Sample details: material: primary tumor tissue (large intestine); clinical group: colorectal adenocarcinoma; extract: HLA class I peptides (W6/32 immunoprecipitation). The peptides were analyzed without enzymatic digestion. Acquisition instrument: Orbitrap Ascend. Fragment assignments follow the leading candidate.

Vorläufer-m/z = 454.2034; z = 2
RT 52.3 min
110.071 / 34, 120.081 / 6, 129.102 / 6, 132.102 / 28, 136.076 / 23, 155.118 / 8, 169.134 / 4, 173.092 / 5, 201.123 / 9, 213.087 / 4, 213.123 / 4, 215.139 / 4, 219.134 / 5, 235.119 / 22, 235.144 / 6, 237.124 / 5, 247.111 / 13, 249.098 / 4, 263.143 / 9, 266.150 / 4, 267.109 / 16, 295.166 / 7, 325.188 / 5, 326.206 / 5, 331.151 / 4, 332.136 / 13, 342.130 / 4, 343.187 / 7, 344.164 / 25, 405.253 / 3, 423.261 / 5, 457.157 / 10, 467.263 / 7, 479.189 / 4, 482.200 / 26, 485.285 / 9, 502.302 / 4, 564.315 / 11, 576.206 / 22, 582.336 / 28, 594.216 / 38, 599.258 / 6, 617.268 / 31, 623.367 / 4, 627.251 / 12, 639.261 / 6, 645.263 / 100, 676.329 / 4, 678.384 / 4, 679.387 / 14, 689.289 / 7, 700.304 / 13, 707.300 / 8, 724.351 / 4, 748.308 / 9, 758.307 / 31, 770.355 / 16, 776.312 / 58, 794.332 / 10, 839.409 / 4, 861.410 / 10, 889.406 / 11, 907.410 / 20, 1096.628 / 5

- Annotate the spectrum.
  immonium H (110.071); y1 (132.102); immonium Y (136.076); b2-H2O (249.098); y2 (263.143); b2 (267.109); b5 (482.200); a6 (617.268); b6-H2O (627.251); b6 (645.263)

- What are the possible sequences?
  HETGGYML, probability 99%

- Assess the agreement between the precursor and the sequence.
  Theoretical m/z 454.2026; mass error +1.9 ppm.

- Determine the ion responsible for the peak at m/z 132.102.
  Ion: y1. m/z: 132.102. Corresponds to the last residue (L), charge 1+.